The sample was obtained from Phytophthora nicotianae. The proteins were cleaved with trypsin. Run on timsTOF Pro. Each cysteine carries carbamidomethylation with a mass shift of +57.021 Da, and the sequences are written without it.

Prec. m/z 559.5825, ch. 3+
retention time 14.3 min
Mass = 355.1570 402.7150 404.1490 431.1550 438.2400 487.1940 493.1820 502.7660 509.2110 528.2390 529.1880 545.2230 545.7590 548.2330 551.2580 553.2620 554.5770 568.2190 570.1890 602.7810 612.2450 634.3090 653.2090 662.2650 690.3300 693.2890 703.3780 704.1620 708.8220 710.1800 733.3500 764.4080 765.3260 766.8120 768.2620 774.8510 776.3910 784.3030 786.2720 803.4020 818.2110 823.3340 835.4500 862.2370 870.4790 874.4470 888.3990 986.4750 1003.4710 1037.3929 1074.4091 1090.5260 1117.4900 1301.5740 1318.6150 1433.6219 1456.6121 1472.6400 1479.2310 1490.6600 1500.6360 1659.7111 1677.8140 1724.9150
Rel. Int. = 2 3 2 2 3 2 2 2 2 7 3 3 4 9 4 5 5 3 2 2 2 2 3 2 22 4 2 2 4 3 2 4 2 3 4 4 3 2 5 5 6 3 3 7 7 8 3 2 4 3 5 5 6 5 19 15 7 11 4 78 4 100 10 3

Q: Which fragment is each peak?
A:
1490.6600,y14+
690.3300,y6+
1318.6150,y12+
1433.6219,y13+
1472.6400,y14-H2O+
874.4470,y8+
803.4020,y7+
553.2620,y5+
1301.5740,y12-NH3+
786.2720,b7-NH3+
1090.5260,y10+
545.7590,y10++
1003.4710,y9+
438.2400,y4+
986.4750,y9-NH3+
602.7810,y11++
570.1890,b5-NH3+
487.1940,HDYA internal
431.1550,DNNS internal

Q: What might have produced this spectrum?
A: WGDNNSEAIHDYAGK - 0.99